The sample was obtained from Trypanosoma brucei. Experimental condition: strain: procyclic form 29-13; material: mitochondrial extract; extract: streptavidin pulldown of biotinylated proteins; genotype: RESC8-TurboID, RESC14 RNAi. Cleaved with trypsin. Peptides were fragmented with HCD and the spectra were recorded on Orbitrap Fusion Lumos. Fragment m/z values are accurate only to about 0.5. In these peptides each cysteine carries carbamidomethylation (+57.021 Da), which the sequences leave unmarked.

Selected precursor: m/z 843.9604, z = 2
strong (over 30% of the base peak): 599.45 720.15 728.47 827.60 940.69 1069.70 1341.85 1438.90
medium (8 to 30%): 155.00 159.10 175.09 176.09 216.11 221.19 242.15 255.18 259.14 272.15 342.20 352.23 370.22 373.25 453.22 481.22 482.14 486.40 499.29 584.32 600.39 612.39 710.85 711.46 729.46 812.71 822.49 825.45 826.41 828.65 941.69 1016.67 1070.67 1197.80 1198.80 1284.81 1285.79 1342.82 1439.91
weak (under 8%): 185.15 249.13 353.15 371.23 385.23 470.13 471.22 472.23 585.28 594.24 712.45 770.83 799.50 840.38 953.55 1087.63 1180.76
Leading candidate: FTPGSQEIVELLTPR (firm)
Modified residues: none
Formula: C76H123N19O24
Precursor error: +4.4 ppm
Matched intensity: 67%
Bond coverage: 14 of 14
Source protein: Uncharacterized protein (Tb07.27E10.330, Q57ZH8)
Position in protein: 352-366
Protein's organism: Trypanosoma brucei
Fragment matches: 175.09 = y1; 221.19 = a2; 249.13 = b2; 255.18 = y2-NH3; 272.15 = y2; 373.25 = y3; 385.23 = b4-H2O; 486.40 = y4; 599.45 = y5; 711.46 = y6-NH3; 712.45 = y6-NH3 isotope; 720.15 = y13^2+; 728.47 = y6; 729.46 = y6 isotope; 770.83 = y14^2+; 827.60 = y7; 828.65 = y7 isotope; 940.69 = y8; 941.69 = y8 isotope; 1069.70 = y9; 1070.67 = y9 isotope; 1180.76 = y10-NH3; 1197.80 = y10; 1198.80 = y10 isotope; 1284.81 = y11; 1285.79 = y11 isotope; 1341.85 = y12; 1342.82 = y12 isotope; 1438.90 = y13; 1439.91 = y13 isotope